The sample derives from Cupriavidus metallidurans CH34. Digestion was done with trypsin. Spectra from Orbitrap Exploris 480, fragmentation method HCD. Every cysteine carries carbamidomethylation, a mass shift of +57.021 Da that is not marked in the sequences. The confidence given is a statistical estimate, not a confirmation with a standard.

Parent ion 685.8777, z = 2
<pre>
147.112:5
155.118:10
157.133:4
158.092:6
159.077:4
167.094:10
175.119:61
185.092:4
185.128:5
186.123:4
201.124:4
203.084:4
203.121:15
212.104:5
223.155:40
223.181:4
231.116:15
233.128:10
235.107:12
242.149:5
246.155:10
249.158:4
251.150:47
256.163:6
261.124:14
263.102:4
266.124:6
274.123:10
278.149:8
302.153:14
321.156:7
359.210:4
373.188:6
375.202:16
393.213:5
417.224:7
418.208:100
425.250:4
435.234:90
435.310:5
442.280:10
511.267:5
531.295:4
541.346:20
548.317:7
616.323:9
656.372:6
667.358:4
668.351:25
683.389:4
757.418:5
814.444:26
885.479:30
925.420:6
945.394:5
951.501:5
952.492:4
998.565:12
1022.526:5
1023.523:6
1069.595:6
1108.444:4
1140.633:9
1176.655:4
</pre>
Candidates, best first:
#1 VMAALAGTDVPVAR, confident
Theoretical neutral mass: 1369.7388 Da; Cleavages seen: 11 of 13; Protein's organism: Cupriavidus metallidurans; Observed mass: 1369.741 Da; Stretches of unproven order: V1-M2, P11-V12
Ion assignments: y1-NH3+ (158.092) | y1+ (175.119) | a2+ (203.121) | b2+ (231.116) | LAG internal (242.149) | y2+ (246.155) | AAL internal (256.163) | MAA internal (274.123) | b3+ (302.153) | b4+ (373.188) | y4-NH3+ (425.250) | y4+ (442.280) | y5+ (541.346) | y6+ (656.372) | y7+ (757.418) | y8+ (814.444) | y9+ (885.479) | y10+ (998.565) | y11+ (1069.595) | y12+ (1140.633)